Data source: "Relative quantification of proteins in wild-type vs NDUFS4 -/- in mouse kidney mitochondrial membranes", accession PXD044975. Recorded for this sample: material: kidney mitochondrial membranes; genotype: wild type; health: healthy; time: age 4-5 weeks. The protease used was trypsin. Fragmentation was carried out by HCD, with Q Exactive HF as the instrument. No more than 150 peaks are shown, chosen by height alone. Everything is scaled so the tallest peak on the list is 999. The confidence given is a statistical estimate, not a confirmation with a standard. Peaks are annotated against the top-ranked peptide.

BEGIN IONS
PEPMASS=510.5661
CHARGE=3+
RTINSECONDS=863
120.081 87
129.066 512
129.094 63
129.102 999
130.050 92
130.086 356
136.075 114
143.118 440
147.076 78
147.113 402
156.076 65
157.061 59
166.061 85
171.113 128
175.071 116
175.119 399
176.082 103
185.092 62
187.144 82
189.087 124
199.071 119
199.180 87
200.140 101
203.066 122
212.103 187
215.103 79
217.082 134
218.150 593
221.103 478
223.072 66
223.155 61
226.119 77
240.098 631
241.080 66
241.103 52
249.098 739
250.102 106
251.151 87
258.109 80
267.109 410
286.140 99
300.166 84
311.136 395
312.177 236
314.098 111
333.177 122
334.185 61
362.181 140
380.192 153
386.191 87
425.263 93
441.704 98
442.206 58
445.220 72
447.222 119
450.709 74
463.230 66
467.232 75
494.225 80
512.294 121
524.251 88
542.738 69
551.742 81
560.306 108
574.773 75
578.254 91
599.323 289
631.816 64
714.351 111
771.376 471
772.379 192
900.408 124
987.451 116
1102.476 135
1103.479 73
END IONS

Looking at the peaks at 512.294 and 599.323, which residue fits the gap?
The match is serine (S): gap 87.029, residue mass 87.032.

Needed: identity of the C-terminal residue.
Arginine, symbol R.

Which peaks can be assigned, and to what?
y1 +R	175.119
y2 +H	312.177
y3 +L	425.263
y4 +S	512.294
y5 +S	599.323
y5(2+)	300.166
y6 +D	714.351
y7 +G	771.376
y7(2+)	386.191
y8 +E	900.408
y8(2+)	450.709
y9 +S	987.451
y9(2+)	494.225
y10 +D	1102.476
y10(2+)	551.742
b2 +EQ	258.109
y8-18(2+)	441.704
y10-18(2+)	542.738
b2-18	240.098
b2-17	241.080
b3-18	311.136
int AVD	286.140
b2-18+i	241.103
y8-18(2+)+i	442.206
y7+i	772.379
y10+i	1103.479

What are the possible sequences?
  EQAVDSEGDSSLHR: 99%

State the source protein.
Endosomal/lysosomal proton channel TMEM175 (Tmem175, Q9CXY1), residues 8 to 21.

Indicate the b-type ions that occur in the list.
b2.

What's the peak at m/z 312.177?
It is y2 at m/z 312.177: the last 2 residues (HR), charge 1+.